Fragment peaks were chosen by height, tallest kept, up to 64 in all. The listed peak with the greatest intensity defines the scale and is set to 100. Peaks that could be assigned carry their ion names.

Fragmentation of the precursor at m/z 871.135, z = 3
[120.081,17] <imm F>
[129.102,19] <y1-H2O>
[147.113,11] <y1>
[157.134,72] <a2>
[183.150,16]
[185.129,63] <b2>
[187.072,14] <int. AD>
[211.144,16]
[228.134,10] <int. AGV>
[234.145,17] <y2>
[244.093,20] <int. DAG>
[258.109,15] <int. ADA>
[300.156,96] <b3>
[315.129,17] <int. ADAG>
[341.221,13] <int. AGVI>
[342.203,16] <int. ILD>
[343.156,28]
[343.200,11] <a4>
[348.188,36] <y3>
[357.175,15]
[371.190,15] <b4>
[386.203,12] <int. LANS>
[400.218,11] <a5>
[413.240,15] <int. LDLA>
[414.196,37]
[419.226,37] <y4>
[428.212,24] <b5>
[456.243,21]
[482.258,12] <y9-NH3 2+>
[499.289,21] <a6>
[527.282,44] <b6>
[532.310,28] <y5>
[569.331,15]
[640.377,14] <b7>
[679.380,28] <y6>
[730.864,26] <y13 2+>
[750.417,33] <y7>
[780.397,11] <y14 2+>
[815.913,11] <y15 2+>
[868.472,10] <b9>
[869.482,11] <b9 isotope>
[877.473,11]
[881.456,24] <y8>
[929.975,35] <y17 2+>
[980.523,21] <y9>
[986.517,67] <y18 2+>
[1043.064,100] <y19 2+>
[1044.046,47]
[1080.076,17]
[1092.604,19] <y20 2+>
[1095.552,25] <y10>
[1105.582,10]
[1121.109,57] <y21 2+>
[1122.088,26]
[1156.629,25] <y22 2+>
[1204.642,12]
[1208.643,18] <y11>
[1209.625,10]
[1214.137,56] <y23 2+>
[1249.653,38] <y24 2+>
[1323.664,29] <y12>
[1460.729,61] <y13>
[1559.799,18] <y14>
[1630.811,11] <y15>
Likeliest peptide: IADAGVILDLAVHDIDVMAFLANSK [near certain, 99%]
Modifications: none
Chemical formula: C117H191N29O36S
Monoisotopic mass: 2610.3727 Da
Matched intensity: 83%
Order not fixed by the main ion series: none

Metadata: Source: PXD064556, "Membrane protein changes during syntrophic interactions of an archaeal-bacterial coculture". Organisms in this study: Nitratidesulfovibrio vulgaris str. Hildenborough and Methanococcus maripaludis S2. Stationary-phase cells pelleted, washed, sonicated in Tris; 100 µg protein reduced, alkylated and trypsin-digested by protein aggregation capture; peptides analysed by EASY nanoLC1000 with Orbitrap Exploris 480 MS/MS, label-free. Sample details: treatment: monoculture; material: whole cells; medium: CCMA medium, anaerobic, 37 °C; time: stationary phase. Protease for the digest: trypsin. Run on Orbitrap Exploris 480, fragmented with HCD.